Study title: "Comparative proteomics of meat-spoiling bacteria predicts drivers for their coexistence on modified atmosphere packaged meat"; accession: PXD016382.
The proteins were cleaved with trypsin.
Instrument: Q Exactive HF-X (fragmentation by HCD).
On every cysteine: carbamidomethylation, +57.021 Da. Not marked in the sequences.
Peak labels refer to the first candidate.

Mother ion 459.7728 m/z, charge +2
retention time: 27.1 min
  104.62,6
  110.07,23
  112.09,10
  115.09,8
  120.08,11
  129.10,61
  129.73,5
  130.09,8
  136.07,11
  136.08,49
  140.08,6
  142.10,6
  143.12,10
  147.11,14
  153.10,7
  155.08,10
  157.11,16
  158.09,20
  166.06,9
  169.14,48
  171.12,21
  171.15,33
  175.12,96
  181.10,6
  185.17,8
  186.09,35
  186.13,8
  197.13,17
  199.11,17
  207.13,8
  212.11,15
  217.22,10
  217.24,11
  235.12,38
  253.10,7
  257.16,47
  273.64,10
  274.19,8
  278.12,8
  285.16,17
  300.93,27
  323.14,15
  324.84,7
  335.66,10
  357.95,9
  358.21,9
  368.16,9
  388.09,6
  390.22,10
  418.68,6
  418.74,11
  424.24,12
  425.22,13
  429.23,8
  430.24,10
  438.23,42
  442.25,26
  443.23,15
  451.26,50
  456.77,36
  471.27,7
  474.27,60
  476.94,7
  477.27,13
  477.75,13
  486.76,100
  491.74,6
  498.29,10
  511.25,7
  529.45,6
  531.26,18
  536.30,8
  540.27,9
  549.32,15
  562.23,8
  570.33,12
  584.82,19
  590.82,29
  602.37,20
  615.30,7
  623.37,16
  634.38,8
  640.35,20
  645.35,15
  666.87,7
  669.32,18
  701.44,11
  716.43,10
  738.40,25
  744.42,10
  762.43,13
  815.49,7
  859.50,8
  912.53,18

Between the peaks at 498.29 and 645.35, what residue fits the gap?
The difference is 147.06, which corresponds to phenylalanine (F), residue mass 147.07.

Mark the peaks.
175.12: y1, 451.26: precursor-NH3++, 257.16: y2-NH3, 158.09: y1-NH3, 157.11: y1-H2O, 645.35: b6, 762.43: y7, 120.08: imm(F), 112.09: imm(R-NH3), 498.29: b5, 716.43: a7, 744.42: b7, 274.19: y2, 634.38: y6

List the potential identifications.
RQAAAFVR (0.99)